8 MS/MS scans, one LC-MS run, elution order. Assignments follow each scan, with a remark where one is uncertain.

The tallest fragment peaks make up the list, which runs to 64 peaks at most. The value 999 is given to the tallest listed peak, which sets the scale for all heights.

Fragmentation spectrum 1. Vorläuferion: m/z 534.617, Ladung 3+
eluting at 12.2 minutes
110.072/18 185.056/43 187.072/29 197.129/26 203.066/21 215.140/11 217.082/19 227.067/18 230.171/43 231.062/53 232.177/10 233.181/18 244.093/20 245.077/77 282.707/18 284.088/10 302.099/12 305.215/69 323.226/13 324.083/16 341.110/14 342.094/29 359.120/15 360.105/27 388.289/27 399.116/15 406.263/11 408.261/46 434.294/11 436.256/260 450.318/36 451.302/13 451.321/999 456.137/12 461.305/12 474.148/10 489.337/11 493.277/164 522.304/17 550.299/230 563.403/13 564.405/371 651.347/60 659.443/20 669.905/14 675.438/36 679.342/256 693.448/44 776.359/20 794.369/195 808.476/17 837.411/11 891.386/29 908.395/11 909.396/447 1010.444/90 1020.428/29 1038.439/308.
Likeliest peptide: (+304.21)-MGGEDDELK(+304.21) (99%)
Cleavages seen: 8 of 8
Protein: Nuclear inhibitor of protein phosphatase 1 (Ppp1r8, Q8R3G1)
Taxon: Mus musculus
Peak annotations:
* 451.32 = y1
* 909.40 = b6
* 564.41 = y2
* 1038.44 = b7
* 436.26 = b1
* 679.34 = b4
* 550.30 = b3
* 794.37 = b5
* 493.28 = b2
* 1010.44 = a7
* 245.08 = internal ED
* 305.22 = tag ion
* 651.35 = a4
* 231.06 = internal DD
* 408.26 = a1
* 693.45 = y3
* 675.44 = y3-H2O
* 187.07 = internal GE
* 891.39 = b6-H2O
* 1020.43 = b7-H2O
* 342.09 = internal EDD-H2O
* 360.11 = internal EDD
* 203.07 = internal DD-CO
* 244.09 = internal GGE
* 776.36 = b5-H2O
* 217.08 = internal ED-CO
* 282.71 = y2++
* 227.07 = internal ED-H2O
* 808.48 = y4
* 522.30 = a3
* 359.12 = internal GGED
* 302.10 = internal GED
* 434.29 = y1-NH3
* 284.09 = internal GED-H2O

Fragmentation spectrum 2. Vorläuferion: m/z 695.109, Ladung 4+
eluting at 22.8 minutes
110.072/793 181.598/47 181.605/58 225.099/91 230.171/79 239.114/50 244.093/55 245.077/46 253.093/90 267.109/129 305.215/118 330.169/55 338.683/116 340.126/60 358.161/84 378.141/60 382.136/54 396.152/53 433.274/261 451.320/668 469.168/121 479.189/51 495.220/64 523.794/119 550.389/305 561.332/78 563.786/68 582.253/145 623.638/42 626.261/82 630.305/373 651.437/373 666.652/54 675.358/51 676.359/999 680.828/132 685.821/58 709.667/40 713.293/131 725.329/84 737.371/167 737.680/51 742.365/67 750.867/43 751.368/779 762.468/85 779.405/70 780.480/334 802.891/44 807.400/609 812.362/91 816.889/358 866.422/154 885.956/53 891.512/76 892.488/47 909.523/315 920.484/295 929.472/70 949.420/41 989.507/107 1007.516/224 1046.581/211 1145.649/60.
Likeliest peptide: (+304.21)-QQDMISHDELMVHEETVK(+304.21) (99%)
Cleavages seen: 15 of 17
Peak annotations:
* 676.36 = b3
* 110.07 = imm(H)
* 751.37 = b10++
* 451.32 = y1
* 807.40 = b4
* 630.31 = b8++
* 651.44 = y3
* 816.89 = b11++
* 780.48 = y4
* 909.52 = y5
* 550.39 = y2
* 920.48 = b5
* 433.27 = b1
* 1007.52 = b6
* 1046.58 = y6
* 866.42 = b12++
* 267.11 = internal HE
* 469.17 = internal SHDE
* 523.79 = y6++
* 305.22 = tag ion
* 989.51 = b6-H2O
* 225.10 = internal SH
* 253.09 = internal HD
* 762.47 = y4-H2O
* 358.16 = internal DEL
* 561.33 = b2
* 891.51 = y5-H2O
* 779.41 = a4
* 929.47 = y13++
* 563.79 = b7-H2O++
* 742.37 = b10-H2O++
* 495.22 = internal HDEL
* 378.14 = internal HEE-H2O
* 1145.65 = y7
* 340.13 = internal SHD
* 685.82 = b9-H2O++
* 244.09 = internal QD
* 330.17 = internal ETV
* 666.65 = b14+++
* 382.14 = internal HDE
* 885.96 = y12++
* 396.15 = internal HEE
* 239.11 = internal HE-CO
* 892.49 = y5-NH3
* 245.08 = internal DE
* 623.64 = b13+++
* 709.67 = b15+++

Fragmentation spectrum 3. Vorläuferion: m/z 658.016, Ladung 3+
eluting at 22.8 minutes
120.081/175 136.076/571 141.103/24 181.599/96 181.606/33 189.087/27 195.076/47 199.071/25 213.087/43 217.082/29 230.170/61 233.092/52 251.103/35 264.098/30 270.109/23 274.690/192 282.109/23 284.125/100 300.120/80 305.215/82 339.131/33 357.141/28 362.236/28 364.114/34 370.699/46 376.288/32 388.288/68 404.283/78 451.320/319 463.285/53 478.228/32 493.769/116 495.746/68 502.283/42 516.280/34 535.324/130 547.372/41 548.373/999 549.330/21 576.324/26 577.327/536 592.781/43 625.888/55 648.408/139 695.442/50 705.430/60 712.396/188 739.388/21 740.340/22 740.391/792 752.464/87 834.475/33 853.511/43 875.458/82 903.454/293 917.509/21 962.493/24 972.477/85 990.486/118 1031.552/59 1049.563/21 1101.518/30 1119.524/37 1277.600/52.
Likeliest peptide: (+304.21)-GTNYYSETGFPK(+304.21) (99%)
Cleavages seen: 11 of 11
Protein: Tetraspanin-6 (Tspan6, O70401)
Taxon: Mus musculus
Peak annotations:
* 548.37 = y2
* 740.39 = b4
* 136.08 = imm(Y)
* 577.33 = b3
* 451.32 = y1
* 903.45 = b5
* 274.69 = y2++
* 712.40 = a4
* 120.08 = imm(F)
* 990.49 = b6
* 752.46 = y4
* 972.48 = b6-H2O
* 875.46 = a5
* 305.22 = tag ion
* 463.29 = b2
* 233.09 = internal YS-H2O
* 1277.60 = b9
* 695.44 = y3
* 853.51 = y5
* 1119.52 = b7
* 251.10 = internal YS
* 1101.52 = b7-H2O
* 217.08 = internal SE
* 362.24 = b1
* 189.09 = internal SE-CO
* 199.07 = internal SE-H2O
* 962.49 = a6
* 549.33 = a3

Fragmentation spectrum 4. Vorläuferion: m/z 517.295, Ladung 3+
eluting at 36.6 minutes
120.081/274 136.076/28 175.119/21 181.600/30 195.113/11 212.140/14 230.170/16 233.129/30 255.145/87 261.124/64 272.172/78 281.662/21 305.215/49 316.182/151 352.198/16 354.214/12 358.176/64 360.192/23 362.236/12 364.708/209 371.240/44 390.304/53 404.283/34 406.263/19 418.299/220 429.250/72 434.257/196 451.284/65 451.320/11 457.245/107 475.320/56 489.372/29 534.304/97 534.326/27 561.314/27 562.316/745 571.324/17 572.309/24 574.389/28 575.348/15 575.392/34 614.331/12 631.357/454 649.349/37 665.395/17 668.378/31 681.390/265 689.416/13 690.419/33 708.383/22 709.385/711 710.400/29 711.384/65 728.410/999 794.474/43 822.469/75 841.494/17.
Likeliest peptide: (+304.21)-EQFIPPYVPR (99%)
Cleavages seen: 9 of 9
Protein: Epidermal growth factor receptor kinase substrate 8 (Eps8, Q08509)
Taxon: Mus musculus
Peak annotations:
* 728.41 = y6
* 562.32 = b2
* 709.39 = b3
* 631.36 = y5
* 120.08 = imm(F)
* 681.39 = a3
* 364.71 = y6++
* 434.26 = b1
* 316.18 = y5++
* 457.25 = internal PPYV
* 534.30 = y4
* 255.15 = y2-NH3
* 272.17 = y2
* 822.47 = b4
* 711.38 = y6-NH3
* 358.18 = internal PPY
* 261.12 = internal PY
* 305.22 = tag ion
* 371.24 = y3
* 794.47 = a4
* 233.13 = internal PY-CO
* 136.08 = imm(Y)
* 534.33 = a2
* 360.19 = internal PYV
* 175.12 = y1
* 406.26 = a1
* 841.49 = y7
* 354.21 = y3-NH3
* 614.33 = y5-NH3
* 195.11 = internal PP

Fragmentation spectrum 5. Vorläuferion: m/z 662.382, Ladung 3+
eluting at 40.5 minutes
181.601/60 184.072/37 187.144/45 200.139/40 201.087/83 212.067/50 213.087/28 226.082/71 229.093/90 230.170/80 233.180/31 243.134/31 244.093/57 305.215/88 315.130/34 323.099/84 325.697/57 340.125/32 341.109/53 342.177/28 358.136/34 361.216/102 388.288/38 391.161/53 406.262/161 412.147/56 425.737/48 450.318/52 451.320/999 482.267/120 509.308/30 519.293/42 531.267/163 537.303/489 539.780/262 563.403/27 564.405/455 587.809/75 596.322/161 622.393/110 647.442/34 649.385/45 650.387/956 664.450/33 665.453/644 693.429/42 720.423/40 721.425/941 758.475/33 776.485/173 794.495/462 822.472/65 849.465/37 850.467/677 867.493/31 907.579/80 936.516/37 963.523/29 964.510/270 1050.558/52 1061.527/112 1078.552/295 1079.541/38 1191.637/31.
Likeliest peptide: (+304.21)-TMLAENNLETLK(+304.21) (99%)
Cleavages seen: 11 of 11
Protein: Caspase-8 (Casp8, O89110)
Taxon: Mus musculus
Peak annotations:
* 451.32 = y1
* 650.39 = b3
* 721.43 = b4
* 850.47 = b5
* 665.45 = y3
* 537.30 = b2
* 794.50 = y4
* 564.41 = y2
* 1078.55 = b7
* 964.51 = b6
* 776.49 = y4-H2O
* 406.26 = b1
* 1061.53 = b7-NH3
* 622.39 = a3
* 229.09 = internal NN
* 305.22 = tag ion
* 201.09 = internal AE
* 907.58 = y5
* 226.08 = internal EN-H2O
* 822.47 = a5
* 244.09 = internal EN
* 1050.56 = a7
* 693.43 = a4
* 519.29 = b2-H2O
* 936.52 = a6
* 358.14 = internal ENN
* 315.13 = internal AEN
* 647.44 = y3-H2O
* 340.13 = internal ENN-H2O
* 1191.64 = b8
* 243.13 = internal LE
* 509.31 = a2
* 342.18 = internal NNL

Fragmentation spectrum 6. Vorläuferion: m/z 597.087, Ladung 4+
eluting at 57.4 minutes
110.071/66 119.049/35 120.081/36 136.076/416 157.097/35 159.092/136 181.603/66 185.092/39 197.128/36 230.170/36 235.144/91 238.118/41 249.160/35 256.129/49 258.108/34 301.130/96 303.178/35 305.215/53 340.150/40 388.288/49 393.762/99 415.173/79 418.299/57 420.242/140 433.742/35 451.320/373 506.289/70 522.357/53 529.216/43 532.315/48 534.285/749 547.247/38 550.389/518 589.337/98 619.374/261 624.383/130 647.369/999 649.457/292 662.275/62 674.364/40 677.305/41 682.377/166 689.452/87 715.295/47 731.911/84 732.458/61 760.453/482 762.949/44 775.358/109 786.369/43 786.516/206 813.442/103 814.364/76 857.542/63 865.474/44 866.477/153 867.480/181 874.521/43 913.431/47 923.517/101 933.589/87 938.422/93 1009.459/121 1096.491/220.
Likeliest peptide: (+304.21)-DNLLYVWNNYHVVK(+304.21) (99%)
Cleavages seen: 12 of 13
Protein: Adhesion G protein-coupled receptor L3 (Adgrl3, Q80TS3)
Taxon: Mus musculus
Peak annotations:
* 647.37 = b3
* 534.29 = b2
* 550.39 = y2
* 760.45 = b4
* 136.08 = imm(Y)
* 451.32 = y1
* 649.46 = y3
* 619.37 = a3
* 786.52 = y4
* 682.38 = y8++
* 420.24 = b1
* 159.09 = imm(W)
* 813.44 = y10++
* 923.52 = b5
* 393.76 = y4++
* 589.34 = y7++
* 301.13 = internal WN
* 731.91 = y9++
* 415.17 = internal WNN
* 506.29 = a2
* 110.07 = imm(H)
* 732.46 = a4
* 305.22 = tag ion
* 532.32 = y6++
* 529.22 = internal NNYH

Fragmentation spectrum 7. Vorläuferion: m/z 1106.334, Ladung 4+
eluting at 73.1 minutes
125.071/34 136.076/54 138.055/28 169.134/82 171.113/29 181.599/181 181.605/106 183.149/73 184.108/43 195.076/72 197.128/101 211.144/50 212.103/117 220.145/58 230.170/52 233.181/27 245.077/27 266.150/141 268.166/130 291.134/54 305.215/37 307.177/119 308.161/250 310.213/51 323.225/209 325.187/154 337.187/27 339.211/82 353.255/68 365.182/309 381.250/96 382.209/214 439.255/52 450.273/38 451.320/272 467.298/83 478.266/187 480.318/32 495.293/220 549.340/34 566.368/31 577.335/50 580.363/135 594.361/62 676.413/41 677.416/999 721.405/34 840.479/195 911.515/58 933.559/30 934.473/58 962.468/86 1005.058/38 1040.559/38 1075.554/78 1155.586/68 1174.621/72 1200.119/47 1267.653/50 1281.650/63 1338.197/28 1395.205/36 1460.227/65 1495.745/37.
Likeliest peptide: (+304.21)-NPLGLVPVLENSQGHLVTESVITC(+57.02)EYLDEAYPEK(+304.21) (60%); else something unlisted (40%)
Peak annotations:
* 677.42 = y3
* 451.32 = y1
* 840.48 = y4
* 580.36 = y2
* 268.17 = internal PLG
* 381.25 = internal PLGL
* 339.21 = y3++
* 1155.59 = y7
* 911.52 = y5
* 136.08 = imm(Y)
* 439.26 = internal PVLE
* 310.21 = internal LVP
* 1040.56 = y6
* 305.22 = tag ion
* 480.32 = internal PLGLV

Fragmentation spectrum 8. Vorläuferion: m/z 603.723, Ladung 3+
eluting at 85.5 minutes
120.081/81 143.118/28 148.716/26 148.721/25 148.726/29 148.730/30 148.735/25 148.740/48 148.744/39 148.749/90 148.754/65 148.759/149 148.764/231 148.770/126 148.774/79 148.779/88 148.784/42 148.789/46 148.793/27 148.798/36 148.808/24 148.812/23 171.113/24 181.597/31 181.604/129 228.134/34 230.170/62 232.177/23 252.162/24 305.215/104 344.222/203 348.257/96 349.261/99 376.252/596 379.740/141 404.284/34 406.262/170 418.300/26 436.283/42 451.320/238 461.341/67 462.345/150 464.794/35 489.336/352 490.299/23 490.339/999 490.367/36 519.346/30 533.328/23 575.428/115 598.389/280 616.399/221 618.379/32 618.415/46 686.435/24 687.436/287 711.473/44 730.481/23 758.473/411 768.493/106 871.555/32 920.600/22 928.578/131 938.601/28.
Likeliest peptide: (+304.21)-TPLAALGLGLFK(+304.21) (99%)
Cleavages seen: 11 of 11
Protein: Monocarboxylate transporter 11 (Slc16a11, Q5NC32)
Taxon: Mus musculus
Peak annotations:
* 758.47 = b5
* 687.44 = b4
* 598.39 = y2
* 451.32 = y1
* 616.40 = b3
* 406.26 = b1
* 928.58 = b7
* 768.49 = y4
* 305.22 = tag ion
* 120.08 = imm(F)
* 711.47 = y3
* 436.28 = y10+++
* 228.13 = internal GLG
* 871.56 = b6
* 938.60 = y6
* 730.48 = a5

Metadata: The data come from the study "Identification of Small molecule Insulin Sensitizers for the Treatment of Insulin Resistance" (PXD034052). This one is from Mus musculus. Experimental condition: multiplex: pooled TMTpro-16plex channels of mixed experimental conditions. The digesting enzyme was trypsin. Setup: Orbitrap Eclipse, HCD.